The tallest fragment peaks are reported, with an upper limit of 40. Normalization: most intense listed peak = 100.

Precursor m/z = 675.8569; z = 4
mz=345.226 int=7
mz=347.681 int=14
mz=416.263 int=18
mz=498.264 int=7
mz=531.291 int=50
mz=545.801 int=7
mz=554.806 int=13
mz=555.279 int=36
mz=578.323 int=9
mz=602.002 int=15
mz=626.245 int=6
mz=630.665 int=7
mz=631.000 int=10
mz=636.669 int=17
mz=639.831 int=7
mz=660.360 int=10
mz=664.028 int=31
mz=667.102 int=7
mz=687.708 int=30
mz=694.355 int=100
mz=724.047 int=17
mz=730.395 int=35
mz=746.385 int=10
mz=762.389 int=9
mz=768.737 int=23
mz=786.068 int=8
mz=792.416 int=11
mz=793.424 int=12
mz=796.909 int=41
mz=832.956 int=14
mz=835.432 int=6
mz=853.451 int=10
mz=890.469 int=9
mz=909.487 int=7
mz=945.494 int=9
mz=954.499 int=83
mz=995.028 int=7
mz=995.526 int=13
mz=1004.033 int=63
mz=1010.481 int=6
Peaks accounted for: 345.226 = y3, 416.263 = y4, 531.291 = y5, 694.355 = y6, 347.681 = y6^2, 793.424 = y7, 746.385 = y13^2, 796.909 = y14^2, 853.451 = y15^2, 995.526 = b9, 498.264 = b9^2, 554.806 = b10^2, 832.956 = b15^2, 890.469 = b16^2, 954.499 = b17^2, 636.669 = b17^3, 1004.033 = b18^2, 724.047 = b19^3, 762.389 = b20^3, 786.068 = b21^3, 545.801 = b10-H2O^2, 945.494 = b17-H2O^2, 995.028 = b18-H2O^2
Best hit: VTHLLSQDTLTVRAEDQVYDAAVR 90%
Calculated mass: 2699.3879 Da; Cleavages seen: 10 of 23; Protein: Kelch-like protein 7 (Klhl7, Q8BUL5); Residues: 190-213; Protein's organism: Mus musculus; Neutral mass: 2699.398 Da; Order not shown by the fragments: V1-T9, V12-E15, A22-R24

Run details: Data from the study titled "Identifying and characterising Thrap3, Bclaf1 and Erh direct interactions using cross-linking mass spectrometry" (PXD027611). organism=Mus musculus. Nuclear extract anti-ARID1A IP on Protein G Dynabeads, on-bead DSSO cross-linking, Tris quench, LysC/trypsin digestion, high-pH reversed-phase fractionation (8 fractions), nanoLC C18 Orbitrap Lumos, CID-MS2/MS3 targeted on DSSO mass difference. Sample conditions: strain: mouse embryonic stem cells; material: nuclear extract; treatment: DSSO cross-linking; extract: anti-ARID1A immunoprecipitation, high-pH reversed-phase fractionated. Proteolysis was carried out with trypsin. Precursors were fragmented using CID; instrument: Orbitrap Fusion Lumos.